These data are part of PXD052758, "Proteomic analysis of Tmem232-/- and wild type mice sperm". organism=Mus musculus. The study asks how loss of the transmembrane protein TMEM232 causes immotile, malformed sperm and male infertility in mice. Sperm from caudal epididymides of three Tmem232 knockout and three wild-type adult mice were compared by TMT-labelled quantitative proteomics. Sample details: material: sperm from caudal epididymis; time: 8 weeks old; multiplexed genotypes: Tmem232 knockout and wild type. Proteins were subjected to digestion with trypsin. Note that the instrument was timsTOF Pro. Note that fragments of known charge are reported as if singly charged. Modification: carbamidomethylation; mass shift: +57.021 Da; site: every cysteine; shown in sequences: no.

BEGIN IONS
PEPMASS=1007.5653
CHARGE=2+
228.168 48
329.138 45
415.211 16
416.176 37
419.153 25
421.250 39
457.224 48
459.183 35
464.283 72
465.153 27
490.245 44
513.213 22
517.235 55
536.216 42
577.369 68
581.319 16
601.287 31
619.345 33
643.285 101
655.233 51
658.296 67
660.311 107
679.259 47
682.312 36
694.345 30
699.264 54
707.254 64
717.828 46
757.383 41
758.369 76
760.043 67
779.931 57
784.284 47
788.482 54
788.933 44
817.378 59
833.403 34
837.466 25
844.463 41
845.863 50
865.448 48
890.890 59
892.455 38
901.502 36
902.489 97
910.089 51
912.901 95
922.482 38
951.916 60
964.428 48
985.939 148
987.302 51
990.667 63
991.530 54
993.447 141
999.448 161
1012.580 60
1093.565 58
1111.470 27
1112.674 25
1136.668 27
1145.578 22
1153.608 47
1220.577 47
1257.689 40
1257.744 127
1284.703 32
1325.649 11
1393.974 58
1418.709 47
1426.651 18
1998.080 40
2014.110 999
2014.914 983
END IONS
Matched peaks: 464.283: y4; 577.369: y5 +I; 1257.744: y11; 457.224: b4; 658.296: b6 +NS; 228.168: y2-18; 2014.110: precursor
Ranked matches:
1. VLEDNSVPQVKDIIFAVK (confidence 90%)
Molecular formula: C92H152N22O28
Theoretical neutral mass: 2013.1146 Da
Error: +0.7 ppm
Explained intensity: 25%
Bonds covered: 5 of 17
Protein's organism: Mus musculus
Neutral mass: 2013.116 Da
Residues whose order the peaks leave open: V1-D4, N5-S6, P8-I13, F15-K18